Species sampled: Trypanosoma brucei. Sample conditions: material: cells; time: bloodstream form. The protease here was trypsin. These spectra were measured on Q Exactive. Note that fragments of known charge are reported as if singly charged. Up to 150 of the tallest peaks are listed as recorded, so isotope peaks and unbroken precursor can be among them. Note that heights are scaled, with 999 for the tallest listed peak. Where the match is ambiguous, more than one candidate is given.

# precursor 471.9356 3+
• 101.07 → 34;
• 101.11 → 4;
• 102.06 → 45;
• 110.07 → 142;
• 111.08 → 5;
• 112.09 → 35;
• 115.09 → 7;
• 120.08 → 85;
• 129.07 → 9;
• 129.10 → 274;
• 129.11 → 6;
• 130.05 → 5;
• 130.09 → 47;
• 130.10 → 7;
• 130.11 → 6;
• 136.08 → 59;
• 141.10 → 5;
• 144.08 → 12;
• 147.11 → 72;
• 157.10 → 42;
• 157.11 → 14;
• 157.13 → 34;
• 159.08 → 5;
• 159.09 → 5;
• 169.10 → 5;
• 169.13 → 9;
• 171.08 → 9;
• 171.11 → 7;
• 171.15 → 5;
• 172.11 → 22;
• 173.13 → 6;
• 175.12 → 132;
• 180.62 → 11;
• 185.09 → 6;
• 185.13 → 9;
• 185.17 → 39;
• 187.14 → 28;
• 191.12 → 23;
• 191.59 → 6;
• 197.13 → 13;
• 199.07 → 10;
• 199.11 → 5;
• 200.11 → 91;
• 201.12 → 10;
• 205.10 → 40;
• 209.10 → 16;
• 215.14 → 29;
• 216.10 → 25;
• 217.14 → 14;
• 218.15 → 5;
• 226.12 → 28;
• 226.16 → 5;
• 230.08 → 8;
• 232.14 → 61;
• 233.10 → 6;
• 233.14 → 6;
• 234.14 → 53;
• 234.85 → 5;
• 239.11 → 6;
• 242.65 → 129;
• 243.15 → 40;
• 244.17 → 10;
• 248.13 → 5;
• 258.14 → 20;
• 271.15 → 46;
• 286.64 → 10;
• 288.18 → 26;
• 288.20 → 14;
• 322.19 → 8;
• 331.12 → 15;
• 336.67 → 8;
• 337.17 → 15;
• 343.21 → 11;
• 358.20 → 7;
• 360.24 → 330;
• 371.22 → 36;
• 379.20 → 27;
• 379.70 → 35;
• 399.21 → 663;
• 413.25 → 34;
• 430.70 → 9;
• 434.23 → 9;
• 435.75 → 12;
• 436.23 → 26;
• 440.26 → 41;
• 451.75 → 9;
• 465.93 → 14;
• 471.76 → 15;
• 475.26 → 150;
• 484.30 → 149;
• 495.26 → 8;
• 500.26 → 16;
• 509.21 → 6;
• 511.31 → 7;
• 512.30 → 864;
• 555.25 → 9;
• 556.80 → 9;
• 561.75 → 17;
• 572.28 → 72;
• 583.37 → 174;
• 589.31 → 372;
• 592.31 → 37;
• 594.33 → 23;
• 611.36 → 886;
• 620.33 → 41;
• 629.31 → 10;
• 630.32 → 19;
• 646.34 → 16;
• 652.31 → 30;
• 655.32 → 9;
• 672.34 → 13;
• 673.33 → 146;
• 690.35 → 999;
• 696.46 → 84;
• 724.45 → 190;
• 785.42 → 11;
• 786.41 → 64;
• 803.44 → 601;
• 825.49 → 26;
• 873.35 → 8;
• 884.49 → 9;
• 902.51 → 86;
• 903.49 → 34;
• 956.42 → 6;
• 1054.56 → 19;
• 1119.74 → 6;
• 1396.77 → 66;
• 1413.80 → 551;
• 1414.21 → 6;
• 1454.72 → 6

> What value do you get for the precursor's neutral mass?
It is 1412.785 Da, since (m/z − 1.00728) × 3 gives that value.

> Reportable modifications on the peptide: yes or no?
No, nothing to report.

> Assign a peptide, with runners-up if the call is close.
* RNQIVITNDKGR: 99%

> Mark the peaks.
immonium Q 101.07, immonium K 101.11, immonium R-NH3 112.09, a1 129.11, y1-H2O 157.11, y3-NH3++ 172.11, y1 175.12, y3++ 180.62, internal IT-CO 187.14, b3-NH3++ 191.59, internal IT-H2O 197.13, b3++ 200.11, internal IT 215.14, internal TN 216.10, internal ND 230.08, y2 232.14, y2 isotope 233.14, b2 271.15, y5-NH3++ 286.64, internal TND 331.12, y6-H2O++ 336.67, y6-NH3++ 337.17, y3-NH3 343.21, y3 360.24, a3 371.22, b3 399.21, b7++ 413.25, y8++ 451.75, p-H2O+++ 465.93, y4 475.26, a4 484.30, b4-NH3 495.26, b4 512.30, y5-NH3 572.28, a5 583.37, y5 589.31, b5-NH3 594.33, b5 611.36, y6-H2O 672.34, y6-NH3 673.33, y6 690.35, a6 696.46, b6 724.45, y7-H2O 785.42, y7-NH3 786.41, y7 803.44, b7 825.49, y8-H2O 884.49, y8 902.51, b9 1054.56, p 1413.80